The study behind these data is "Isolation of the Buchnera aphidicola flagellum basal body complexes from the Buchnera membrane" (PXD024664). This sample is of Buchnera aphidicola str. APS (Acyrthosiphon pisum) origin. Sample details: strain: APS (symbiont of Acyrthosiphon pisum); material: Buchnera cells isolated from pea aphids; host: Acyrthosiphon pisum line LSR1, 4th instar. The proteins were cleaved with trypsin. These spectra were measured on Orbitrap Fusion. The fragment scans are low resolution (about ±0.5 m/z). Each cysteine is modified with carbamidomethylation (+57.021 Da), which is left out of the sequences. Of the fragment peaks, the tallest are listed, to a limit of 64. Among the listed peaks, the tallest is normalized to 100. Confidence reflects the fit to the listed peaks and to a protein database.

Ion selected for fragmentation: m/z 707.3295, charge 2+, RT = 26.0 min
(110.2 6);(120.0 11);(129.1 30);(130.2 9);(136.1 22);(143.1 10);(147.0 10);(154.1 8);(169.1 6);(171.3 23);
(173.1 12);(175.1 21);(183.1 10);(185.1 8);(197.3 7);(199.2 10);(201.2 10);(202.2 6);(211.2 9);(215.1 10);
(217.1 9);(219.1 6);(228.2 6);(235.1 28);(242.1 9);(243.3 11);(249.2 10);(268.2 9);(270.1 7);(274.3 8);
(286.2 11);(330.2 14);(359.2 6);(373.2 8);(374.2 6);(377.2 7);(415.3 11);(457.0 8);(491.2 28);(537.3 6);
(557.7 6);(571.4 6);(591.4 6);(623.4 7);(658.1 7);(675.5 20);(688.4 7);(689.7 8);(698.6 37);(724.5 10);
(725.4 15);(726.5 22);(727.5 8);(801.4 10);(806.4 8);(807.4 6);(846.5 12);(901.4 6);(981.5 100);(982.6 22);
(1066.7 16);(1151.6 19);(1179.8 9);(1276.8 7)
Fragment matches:
mz,ion
120.0,immonium F
171.3,a2
175.1,y1
199.2,b2
268.2,b3-H2O
286.2,b3
415.3,b4-H2O
623.4,y5
698.6,parent-H2O^2+
724.5,y6
981.5,y8
982.6,y8 isotope
Peptide matches:
- VVSM(ox)PCTSVFDR - 99%
Mods: oxidation on M4
Calculated mass: 1412.6428 Da
Order taken from the database: P5-C6, S8-D11